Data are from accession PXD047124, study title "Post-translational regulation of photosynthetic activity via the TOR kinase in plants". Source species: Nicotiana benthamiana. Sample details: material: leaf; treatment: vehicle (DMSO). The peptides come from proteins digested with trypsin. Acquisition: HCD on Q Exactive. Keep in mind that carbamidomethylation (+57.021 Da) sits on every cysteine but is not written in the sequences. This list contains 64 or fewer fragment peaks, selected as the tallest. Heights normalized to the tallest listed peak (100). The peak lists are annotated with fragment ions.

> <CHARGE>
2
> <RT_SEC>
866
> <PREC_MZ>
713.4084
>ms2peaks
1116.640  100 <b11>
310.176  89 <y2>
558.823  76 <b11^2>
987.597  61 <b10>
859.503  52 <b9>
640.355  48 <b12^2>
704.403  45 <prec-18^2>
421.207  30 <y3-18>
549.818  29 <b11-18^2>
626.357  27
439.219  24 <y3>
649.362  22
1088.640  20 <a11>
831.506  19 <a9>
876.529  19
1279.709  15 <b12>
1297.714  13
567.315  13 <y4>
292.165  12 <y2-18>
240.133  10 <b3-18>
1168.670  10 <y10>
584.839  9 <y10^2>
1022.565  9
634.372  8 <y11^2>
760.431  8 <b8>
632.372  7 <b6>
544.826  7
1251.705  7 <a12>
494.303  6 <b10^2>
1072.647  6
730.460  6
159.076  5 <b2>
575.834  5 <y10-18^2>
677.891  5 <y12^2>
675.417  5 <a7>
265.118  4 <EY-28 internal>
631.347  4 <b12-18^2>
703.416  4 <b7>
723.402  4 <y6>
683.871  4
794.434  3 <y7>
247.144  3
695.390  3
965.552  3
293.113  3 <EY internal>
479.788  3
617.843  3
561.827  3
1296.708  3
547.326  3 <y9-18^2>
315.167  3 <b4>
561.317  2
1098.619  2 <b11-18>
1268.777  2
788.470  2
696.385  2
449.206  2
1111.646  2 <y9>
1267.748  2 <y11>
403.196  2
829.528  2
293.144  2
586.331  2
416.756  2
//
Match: ASVGFK[Trimethyl]AGVKEYK (0.90)
Modifications: trimethylation on K6
Calculated monoisotopic mass: 1424.8028 Da
Cleavages seen: 11 of 12
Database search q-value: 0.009